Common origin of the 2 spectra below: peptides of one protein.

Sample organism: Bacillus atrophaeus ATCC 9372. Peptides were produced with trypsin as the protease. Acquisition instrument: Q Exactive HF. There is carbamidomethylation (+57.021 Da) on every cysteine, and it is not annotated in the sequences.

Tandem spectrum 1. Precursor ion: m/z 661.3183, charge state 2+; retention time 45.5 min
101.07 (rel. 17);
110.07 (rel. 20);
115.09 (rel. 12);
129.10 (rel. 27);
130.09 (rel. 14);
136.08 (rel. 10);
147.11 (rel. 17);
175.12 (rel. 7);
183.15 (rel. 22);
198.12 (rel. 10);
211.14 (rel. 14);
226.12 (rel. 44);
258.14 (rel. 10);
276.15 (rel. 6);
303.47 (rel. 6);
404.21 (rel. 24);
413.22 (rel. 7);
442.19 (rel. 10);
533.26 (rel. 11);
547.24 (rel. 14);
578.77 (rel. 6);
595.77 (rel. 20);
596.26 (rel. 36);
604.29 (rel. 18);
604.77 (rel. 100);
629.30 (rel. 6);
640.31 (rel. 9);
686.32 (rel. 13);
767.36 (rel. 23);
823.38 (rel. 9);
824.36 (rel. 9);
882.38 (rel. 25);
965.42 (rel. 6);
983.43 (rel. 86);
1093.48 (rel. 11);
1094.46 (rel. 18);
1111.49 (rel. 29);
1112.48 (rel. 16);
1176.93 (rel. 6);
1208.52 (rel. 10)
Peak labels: immonium Q at 101.07; y1-H2O at 129.10; y1-NH3 at 130.09; immonium Y at 136.08; y1 at 147.11; a2 at 183.15; internal PQ-CO at 198.12; b2 at 211.14; internal PQ at 226.12; y2-H2O at 258.14; y2 at 276.15; y4 at 404.21; internal PQTD at 442.19; y5 at 533.26; y10-H2O++ at 547.24; y11-H2O++ at 595.77; y11-NH3++ at 596.26; y6 at 604.29; y11++ at 604.77; y7 at 767.36; y8 at 882.38; y9-H2O at 965.42; y9 at 983.43; y10-H2O at 1093.48; y10-NH3 at 1094.46; y10 at 1111.49; y11 at 1208.52
Candidates, best first:
1. LPQTDYAEGAEK (0.99)

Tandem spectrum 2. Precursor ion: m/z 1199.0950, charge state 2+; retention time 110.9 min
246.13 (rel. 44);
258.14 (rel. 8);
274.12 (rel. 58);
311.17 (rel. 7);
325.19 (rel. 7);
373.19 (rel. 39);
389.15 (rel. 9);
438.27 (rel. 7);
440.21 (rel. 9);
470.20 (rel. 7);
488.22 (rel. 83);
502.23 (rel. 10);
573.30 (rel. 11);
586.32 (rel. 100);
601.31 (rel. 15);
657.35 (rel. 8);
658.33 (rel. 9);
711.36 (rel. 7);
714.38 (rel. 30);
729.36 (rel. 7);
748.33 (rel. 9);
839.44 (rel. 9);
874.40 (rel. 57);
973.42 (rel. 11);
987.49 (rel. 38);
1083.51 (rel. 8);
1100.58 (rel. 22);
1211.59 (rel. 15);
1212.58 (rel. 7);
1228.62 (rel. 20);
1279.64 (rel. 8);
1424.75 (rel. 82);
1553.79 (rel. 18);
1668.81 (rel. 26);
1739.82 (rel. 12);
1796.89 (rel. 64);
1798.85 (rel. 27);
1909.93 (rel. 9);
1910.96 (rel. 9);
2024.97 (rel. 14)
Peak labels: a2 at 246.13; y2-H2O at 258.14; b2 at 274.12; internal PNV at 311.17; internal PVQ at 325.19; b3 at 373.19; internal PVQI at 438.27; internal PNVE at 440.21; b4-H2O at 470.20; b4 at 488.22; a5 at 573.30; y5 at 586.32; b5 at 601.31; y6 at 657.35; b6 at 658.33; b7-H2O at 711.36; y7 at 714.38; b7 at 729.36; y8 at 874.40; b9 at 973.42; y9 at 987.49; y10 at 1100.58; y11-NH3 at 1211.59; y11 at 1228.62; y13 at 1424.75; y14 at 1553.79; y15 at 1668.81; y17 at 1796.89; y19 at 2024.97
Candidates, best first:
1. CLVDIGADEPVQIICGAPNVEK (0.99)

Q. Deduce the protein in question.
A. Phenylalanine--tRNA ligase beta subunit (pheT, A0ABM5LZQ7).

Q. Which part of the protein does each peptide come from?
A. CLVDIGADEPVQIICGAPNVEK (66-87), LPQTDYAEGAEK (196-207).

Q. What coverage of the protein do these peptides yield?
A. Together they cover 34 out of 804 residues (4%).